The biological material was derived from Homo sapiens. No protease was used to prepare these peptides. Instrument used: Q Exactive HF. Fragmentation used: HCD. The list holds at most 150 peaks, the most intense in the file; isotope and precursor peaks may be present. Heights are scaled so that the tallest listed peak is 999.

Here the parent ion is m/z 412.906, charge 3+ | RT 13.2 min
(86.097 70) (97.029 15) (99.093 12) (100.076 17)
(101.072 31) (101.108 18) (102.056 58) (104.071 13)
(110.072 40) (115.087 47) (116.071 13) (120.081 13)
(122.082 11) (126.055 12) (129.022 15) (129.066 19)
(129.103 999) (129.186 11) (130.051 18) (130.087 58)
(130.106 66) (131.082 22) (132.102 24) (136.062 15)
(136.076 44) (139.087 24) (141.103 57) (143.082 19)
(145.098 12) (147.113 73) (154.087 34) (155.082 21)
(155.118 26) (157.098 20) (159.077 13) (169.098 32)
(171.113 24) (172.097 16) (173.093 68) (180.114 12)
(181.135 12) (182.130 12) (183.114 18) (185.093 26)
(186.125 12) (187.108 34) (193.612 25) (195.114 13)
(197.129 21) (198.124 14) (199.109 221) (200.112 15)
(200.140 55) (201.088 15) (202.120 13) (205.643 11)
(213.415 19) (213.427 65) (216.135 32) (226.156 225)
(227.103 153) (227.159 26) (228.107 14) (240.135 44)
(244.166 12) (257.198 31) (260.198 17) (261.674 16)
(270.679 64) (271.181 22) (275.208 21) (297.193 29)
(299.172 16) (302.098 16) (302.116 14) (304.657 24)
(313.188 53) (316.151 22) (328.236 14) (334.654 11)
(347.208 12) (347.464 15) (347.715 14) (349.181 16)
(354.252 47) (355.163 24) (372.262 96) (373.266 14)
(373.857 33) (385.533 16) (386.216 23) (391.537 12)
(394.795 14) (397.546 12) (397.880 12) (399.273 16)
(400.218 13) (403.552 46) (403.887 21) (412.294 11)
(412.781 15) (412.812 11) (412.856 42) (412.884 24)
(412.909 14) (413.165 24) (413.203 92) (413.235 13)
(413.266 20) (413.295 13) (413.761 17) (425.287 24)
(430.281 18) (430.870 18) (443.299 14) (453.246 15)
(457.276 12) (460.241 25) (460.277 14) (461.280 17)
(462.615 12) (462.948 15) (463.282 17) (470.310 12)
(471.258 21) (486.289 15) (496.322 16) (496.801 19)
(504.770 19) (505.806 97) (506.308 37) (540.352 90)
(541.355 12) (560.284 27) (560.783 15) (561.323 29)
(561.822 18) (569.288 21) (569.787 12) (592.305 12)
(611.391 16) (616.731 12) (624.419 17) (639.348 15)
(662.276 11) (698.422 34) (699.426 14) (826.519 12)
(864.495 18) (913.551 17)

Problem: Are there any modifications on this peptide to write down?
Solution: None to report.

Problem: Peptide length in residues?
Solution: 12 residues in total.

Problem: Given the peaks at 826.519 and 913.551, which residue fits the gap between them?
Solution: A difference of 87.032 is observed; it matches serine (S), residue mass 87.032.

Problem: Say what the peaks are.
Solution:
| m/z | ion |
|---|---|
| 147.113 | y1 |
| 275.208 | y2 |
| 372.262 | y3 |
| 443.299 | y4 |
| 540.352 | y5 |
| 270.679 | y5++ |
| 611.391 | y6 |
| 698.422 | y7 |
| 826.519 | y8 |
| 913.551 | y9 |
| 457.276 | y9++ |
| 505.806 | y10++ |
| 227.103 | b2 |
| 349.181 | b7++ |
| 129.103 | y1-H2O |
| 130.087 | y1-NH3 |
| 257.198 | y2-H2O |
| 354.252 | y3-H2O |
| 425.287 | y4-H2O |
| 496.801 | y10-H2O++ |
| 561.323 | y11-H2O++ |
| 304.657 | b6-H2O++ |
| 199.109 | a2 |
| 240.135 | internal-APA |
| 297.193 | internal-APK |
| 313.188 | internal-PSK |
| 400.218 | internal-PSKS |
| 471.258 | internal-PSKSA |
| 101.108 | imm K |
| 102.056 | imm E |
| 200.112 | a2 iso1 |
| 228.107 | b2 iso1 |
| 271.181 | y5++ iso1 |
| 373.266 | y3 iso1 |
| 506.308 | y10++ iso1 |
| 541.355 | y5 iso1 |
| 561.822 | y11-H2O++ iso1 |
| 699.426 | y7 iso1 |

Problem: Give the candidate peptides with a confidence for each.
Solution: PEPSKSAPAPKK
P(correct): 99%

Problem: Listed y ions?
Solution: y1, y2, y3, y4, y5, y6, y7, y8, y9 and y10.

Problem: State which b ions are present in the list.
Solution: b2 and b7.